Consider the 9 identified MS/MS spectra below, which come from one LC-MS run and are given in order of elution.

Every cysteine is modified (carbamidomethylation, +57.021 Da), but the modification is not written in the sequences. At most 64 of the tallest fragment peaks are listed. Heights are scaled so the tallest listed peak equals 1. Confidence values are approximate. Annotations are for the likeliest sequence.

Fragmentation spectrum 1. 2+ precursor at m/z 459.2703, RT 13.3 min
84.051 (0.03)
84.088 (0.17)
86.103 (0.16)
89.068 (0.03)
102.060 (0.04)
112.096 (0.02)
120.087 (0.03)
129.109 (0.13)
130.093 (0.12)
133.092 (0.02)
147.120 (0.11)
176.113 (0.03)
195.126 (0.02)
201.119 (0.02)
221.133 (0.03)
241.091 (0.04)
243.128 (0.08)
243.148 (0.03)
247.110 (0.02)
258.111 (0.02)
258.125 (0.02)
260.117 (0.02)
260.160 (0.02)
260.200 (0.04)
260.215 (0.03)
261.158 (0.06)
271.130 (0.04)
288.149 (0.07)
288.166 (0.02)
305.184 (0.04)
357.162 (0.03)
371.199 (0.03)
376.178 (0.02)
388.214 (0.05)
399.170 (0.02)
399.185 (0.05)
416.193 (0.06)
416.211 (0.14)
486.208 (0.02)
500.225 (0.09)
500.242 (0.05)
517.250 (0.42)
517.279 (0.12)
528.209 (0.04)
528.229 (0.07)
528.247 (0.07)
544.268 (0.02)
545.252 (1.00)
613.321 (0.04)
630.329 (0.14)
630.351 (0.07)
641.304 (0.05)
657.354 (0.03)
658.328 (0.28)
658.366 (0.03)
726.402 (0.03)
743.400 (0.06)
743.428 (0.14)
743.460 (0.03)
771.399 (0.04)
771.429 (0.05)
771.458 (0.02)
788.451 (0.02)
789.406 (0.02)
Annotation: 545.252 = b4, 658.328 = b5, 743.428 = a6, 416.211 = b3, 288.149 = b2, 528.229 = b4-NH3, 743.400 = y6-H2O, 771.429 = b6, 641.304 = b5-NH3, 388.214 = a3, 399.185 = b3-NH3, 260.200 = y2, 243.148 = y4-NH3++, 260.160 = a2
First choice: RMQEILK
P(correct): 85%
Formula: C39H72N12O11S

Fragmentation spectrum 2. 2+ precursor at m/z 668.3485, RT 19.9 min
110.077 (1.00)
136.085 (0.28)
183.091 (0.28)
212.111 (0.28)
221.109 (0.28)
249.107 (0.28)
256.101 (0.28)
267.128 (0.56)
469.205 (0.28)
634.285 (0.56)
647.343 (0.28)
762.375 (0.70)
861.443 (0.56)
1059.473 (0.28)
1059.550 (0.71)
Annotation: 1059.550 = y9, 762.375 = y6, 861.443 = y7, 647.343 = y5
First choice: IYPTVDENTRK
P(correct): 90%
Formula: C58H94N16O20

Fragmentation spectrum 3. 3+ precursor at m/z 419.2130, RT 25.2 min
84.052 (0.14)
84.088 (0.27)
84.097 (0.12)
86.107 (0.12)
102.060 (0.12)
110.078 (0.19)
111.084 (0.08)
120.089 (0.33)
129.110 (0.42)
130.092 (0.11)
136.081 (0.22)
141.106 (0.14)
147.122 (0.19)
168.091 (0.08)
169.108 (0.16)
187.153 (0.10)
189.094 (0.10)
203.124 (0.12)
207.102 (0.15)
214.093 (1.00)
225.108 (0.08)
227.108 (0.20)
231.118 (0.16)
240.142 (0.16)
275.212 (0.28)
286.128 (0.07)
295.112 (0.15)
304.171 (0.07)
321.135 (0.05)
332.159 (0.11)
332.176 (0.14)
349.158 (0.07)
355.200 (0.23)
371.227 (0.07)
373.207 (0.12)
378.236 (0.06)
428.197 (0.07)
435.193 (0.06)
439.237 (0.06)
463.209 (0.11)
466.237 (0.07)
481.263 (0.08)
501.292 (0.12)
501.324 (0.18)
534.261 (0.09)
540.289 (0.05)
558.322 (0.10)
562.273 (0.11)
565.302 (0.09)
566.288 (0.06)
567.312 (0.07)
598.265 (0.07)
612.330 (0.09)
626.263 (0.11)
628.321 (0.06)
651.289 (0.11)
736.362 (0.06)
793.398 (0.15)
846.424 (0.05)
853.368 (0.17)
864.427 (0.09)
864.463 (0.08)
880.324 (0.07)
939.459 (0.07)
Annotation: 275.212 = y2, 295.112 = b2, 793.398 = y6, 562.273 = b5-CH4SO, 463.209 = b4, 626.263 = b5, 612.330 = y5-H2O, 481.263 = y8++, 864.463 = y7, 846.424 = y7-H2O
First choice: FM[Oxidation]PAYEPEKK
P(correct): 90%
Formula: C58H86N12O17S

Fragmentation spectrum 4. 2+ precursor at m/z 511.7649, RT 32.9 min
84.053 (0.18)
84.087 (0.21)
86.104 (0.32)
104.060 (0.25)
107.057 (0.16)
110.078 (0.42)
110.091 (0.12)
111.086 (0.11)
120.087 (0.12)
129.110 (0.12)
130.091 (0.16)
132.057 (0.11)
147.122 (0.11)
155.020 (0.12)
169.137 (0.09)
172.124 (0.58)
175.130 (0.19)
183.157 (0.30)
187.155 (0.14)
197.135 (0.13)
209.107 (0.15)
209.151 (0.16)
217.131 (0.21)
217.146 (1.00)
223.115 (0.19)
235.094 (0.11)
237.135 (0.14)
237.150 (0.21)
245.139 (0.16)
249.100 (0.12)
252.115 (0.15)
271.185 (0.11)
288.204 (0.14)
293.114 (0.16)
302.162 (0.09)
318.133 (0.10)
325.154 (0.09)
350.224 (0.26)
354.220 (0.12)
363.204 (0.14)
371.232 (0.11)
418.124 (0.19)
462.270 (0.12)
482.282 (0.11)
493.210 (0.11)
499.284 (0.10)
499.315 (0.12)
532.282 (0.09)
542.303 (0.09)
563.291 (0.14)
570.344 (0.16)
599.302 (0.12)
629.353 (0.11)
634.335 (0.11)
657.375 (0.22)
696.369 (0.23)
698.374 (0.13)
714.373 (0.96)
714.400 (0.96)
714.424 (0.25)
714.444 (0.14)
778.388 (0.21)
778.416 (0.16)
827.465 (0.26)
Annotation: 778.388 = y7, 288.204 = y2, 563.291 = y4, 634.335 = y5
First choice: MLGSAQM[Oxidation]IR
P(correct): 90%
Formula: C41H75N13O13S2

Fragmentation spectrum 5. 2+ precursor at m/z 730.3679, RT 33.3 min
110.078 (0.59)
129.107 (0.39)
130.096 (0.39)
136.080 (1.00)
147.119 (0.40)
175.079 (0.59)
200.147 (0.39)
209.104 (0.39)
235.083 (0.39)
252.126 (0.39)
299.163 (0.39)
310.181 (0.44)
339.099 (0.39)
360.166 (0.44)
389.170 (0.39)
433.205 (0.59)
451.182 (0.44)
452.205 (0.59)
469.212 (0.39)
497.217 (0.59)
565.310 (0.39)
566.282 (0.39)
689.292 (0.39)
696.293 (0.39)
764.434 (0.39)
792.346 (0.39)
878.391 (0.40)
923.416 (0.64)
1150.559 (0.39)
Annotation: 923.416 = b9, 497.217 = b5, 310.181 = y2, 696.293 = b7, 764.434 = y6, 792.346 = b8-H2O, 1150.559 = b11
First choice: SSANHAQNLNLYK
P(correct): 90%
Formula: C62H98N20O21

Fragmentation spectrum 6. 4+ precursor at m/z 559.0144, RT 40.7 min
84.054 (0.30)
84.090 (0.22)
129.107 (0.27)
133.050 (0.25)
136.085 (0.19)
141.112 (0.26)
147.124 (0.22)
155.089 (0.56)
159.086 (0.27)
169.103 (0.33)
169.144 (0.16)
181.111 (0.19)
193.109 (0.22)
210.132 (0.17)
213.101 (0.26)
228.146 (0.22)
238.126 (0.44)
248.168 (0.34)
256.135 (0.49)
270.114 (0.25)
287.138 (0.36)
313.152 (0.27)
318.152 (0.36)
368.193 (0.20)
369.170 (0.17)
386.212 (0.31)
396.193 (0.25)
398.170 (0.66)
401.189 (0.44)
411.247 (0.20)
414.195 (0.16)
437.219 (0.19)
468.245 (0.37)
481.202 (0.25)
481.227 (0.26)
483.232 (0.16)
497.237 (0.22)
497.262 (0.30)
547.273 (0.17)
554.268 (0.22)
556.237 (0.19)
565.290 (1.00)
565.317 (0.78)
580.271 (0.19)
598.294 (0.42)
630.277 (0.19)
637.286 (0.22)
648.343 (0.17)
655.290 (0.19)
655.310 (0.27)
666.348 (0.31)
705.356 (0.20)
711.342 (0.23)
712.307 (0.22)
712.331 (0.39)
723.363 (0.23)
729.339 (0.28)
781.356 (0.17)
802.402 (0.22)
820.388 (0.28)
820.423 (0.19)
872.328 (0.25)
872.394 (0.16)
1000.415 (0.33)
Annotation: 565.290 = y5, 398.170 = internal-PDGQ, 598.294 = b6, 712.331 = b8, 468.245 = y4, 287.138 = internal-GQT, 1000.415 = b10, 666.348 = y6, 313.152 = internal-PASG, 655.310 = b7, 481.227 = y10-NH3++, 723.363 = y7, 497.237 = b5, 637.286 = b7-H2O, 802.402 = y8-H2O, 705.356 = y7-H2O, 556.237 = internal-PDGQTG, 580.271 = b6-H2O, 820.423 = y8, 369.170 = b4, 648.343 = y6-H2O, 781.356 = y16-NH3++
First choice: VPDGQTGGCQPASGTPGTPGYTK
P(correct): 98%
Formula: C93H145N27O35S

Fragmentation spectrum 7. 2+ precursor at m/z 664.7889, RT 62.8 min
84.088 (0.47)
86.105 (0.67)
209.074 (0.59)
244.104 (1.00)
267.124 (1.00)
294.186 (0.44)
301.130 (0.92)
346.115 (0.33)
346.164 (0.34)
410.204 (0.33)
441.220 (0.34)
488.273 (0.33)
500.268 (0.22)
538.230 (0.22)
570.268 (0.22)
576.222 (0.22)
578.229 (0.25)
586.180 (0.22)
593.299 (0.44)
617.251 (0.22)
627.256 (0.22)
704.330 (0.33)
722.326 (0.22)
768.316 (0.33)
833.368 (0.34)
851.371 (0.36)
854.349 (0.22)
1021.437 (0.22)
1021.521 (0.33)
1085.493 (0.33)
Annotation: 294.186 = y2, 441.220 = y3, 768.316 = y6-H2O, 1085.493 = y9, 570.268 = y4
First choice: NEGIEESEM[Oxidation]FK
P(correct): 90%
Formula: C55H85N13O23S

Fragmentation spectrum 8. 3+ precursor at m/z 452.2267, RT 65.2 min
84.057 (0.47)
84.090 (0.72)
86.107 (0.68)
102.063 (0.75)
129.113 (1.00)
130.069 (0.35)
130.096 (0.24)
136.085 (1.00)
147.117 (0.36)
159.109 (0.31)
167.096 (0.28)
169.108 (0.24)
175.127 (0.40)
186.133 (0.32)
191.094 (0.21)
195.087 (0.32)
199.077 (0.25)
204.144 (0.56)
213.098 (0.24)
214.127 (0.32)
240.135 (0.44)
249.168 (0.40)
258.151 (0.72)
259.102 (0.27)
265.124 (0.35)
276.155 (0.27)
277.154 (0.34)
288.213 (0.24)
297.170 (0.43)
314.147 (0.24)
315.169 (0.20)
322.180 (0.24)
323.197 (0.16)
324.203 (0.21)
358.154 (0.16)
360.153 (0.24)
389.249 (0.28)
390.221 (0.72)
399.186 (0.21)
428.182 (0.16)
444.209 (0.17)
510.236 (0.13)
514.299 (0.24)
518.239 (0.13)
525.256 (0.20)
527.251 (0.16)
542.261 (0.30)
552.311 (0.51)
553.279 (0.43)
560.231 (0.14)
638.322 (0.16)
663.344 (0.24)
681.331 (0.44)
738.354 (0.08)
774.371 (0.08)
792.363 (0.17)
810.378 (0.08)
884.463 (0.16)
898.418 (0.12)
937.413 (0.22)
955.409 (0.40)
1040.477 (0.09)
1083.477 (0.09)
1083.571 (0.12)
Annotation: 552.311 = y4, 130.069 = y2-NH3++, 276.155 = y2, 663.344 = y5-H2O, 315.169 = b3, 792.363 = y6-H2O, 444.209 = b4, 527.251 = b5-H2O, 1040.477 = y8, 810.378 = y6
First choice: VNTETEEYLEK
P(correct): 90%
Formula: C58H91N13O24

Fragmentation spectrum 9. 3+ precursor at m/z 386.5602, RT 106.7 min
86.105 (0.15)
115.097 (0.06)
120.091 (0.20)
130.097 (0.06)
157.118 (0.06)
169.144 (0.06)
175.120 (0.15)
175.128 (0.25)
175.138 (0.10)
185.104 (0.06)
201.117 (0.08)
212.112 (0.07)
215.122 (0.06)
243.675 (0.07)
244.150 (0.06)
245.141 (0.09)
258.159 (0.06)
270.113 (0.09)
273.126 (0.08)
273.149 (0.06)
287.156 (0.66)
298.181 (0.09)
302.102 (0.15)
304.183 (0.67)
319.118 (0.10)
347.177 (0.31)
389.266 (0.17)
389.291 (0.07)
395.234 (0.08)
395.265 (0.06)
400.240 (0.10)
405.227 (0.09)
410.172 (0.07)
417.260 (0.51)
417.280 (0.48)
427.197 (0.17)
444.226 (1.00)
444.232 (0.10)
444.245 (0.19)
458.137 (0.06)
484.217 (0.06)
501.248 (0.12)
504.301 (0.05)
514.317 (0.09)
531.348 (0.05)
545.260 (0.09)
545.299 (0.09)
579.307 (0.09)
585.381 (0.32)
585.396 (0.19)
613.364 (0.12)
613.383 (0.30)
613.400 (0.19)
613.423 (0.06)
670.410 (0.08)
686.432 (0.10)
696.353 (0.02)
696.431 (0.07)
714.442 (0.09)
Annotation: 444.226 = y4, 417.260 = b3, 613.383 = b5, 427.197 = y4-NH3, 389.266 = a3, 175.120 = y1, 686.432 = a6, 400.240 = b3-NH3, 545.260 = y5, 514.317 = b4, 714.442 = b6, 696.431 = b6-H2O
First choice: FRIPVTPGDR
P(correct): 99%
Formula: C52H84N16O14

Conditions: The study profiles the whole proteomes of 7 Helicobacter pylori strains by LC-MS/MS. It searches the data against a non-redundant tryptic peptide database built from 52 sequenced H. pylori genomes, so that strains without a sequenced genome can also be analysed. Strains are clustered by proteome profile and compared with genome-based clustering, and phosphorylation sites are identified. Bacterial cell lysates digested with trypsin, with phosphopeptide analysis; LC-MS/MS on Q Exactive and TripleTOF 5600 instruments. Sample details: organism: Helicobacter pylori. Cleaved with trypsin.